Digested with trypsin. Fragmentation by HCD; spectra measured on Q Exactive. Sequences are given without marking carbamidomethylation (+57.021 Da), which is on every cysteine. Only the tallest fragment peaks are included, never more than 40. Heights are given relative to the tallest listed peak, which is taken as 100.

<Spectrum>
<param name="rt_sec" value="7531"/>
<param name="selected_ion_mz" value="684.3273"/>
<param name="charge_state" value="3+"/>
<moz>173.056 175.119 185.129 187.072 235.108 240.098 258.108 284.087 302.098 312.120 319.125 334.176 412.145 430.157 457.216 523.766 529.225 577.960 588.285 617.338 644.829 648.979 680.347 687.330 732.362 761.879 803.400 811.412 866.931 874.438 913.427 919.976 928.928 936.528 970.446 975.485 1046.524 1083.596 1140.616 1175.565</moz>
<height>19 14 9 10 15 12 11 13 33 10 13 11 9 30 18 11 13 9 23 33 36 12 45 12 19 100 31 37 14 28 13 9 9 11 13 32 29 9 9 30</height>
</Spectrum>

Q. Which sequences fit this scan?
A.
* DGEQVYAIEATAADGEQKR: 99%

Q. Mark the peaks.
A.
761.879	y14++
680.347	y13++
811.412	y15++
644.829	y12++
302.098	b3
617.338	y5
975.485	y9
803.400	y7
430.157	b4
1175.565	y11
1046.524	y10
874.438	y8
588.285	y11++
732.362	y6
173.056	b2
235.108	YA internal
866.931	y16-NH3++
175.119	y1
284.087	b3-H2O
529.225	b5
240.098	EQ-H2O internal
258.108	EQ internal
523.766	y10++
334.176	VYA internal
187.072	GE internal
412.145	b4-H2O
185.129	AI internal
Probably mixed in: VDLQRPGVAFGPEGEGEPAK (3+, m/z 685.02): y7 687.330, y9 913.427, b9 936.528, y10 970.446, b10 1083.596, b11 1140.616